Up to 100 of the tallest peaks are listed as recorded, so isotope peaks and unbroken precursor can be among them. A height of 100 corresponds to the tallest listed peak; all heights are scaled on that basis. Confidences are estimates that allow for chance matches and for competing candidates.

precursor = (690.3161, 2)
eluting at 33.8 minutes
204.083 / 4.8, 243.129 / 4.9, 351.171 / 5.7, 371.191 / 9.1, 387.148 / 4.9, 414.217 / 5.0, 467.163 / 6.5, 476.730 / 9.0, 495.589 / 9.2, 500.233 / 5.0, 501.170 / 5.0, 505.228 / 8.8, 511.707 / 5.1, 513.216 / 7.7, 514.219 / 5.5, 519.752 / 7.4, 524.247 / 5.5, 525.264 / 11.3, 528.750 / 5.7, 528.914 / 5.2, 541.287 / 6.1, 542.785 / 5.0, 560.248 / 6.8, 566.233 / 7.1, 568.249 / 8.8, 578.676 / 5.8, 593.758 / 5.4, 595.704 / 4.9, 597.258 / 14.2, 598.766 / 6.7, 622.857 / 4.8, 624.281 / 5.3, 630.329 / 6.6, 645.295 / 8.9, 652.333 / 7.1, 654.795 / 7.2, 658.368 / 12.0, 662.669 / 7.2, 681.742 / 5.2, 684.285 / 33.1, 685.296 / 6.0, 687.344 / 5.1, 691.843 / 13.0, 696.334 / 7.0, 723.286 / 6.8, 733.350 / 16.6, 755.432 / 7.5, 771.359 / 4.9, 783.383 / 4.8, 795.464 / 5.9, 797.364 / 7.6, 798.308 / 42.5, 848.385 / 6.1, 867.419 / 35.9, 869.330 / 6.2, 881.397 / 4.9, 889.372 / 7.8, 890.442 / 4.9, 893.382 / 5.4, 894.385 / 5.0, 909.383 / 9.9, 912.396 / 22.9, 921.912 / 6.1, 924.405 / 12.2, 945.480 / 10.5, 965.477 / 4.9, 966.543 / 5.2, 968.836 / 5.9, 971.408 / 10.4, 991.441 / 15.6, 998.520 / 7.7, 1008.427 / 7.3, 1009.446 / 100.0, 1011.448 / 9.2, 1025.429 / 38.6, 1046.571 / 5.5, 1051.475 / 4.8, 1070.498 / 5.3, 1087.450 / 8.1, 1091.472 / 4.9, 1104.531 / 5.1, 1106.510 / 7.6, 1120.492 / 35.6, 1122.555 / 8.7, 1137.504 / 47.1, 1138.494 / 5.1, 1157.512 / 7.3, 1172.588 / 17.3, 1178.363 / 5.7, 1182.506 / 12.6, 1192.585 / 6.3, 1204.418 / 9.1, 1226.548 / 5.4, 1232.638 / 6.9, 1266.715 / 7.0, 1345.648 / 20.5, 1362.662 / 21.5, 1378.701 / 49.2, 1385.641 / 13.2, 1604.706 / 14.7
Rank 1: LEQPDLSSEM(+15.99)SK
How sure: firm, 99%
Modifications: oxidation on M10 | Chemical formula: C56H94N14O24S | Theoretical neutral mass: 1378.6286 Da | Precursor error: -7.9 ppm | Explained intensity: 29% | Bond coverage: 6 of 11 | From protein: General transcription factor 3C polypeptide 2 (GTF3C2, Q8WUA4) | Residues: 79-90 | Species: Homo sapiens | Order not shown by the fragments: L1-E2, S8-K12
Labelled peaks: 243.129 -> b2, 371.191 -> b3, 500.233 -> int(PDLSS), 505.228 -> y9^2, 560.248 -> y10-H2O^2, 597.258 -> y5, 684.285 -> y6, 783.383 -> b7, 797.364 -> y7, 912.396 -> y8, 991.441 -> y9-H2O, 1009.446 -> y9, 1120.492 -> y10-NH3, 1137.504 -> y10

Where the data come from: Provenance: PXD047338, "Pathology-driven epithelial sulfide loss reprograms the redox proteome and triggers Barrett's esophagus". The sample material stems from Homo sapiens. Experimental condition: material: esophageal biopsy. The digest was prepared with trypsin. Spectra were acquired on timsTOF Pro 2.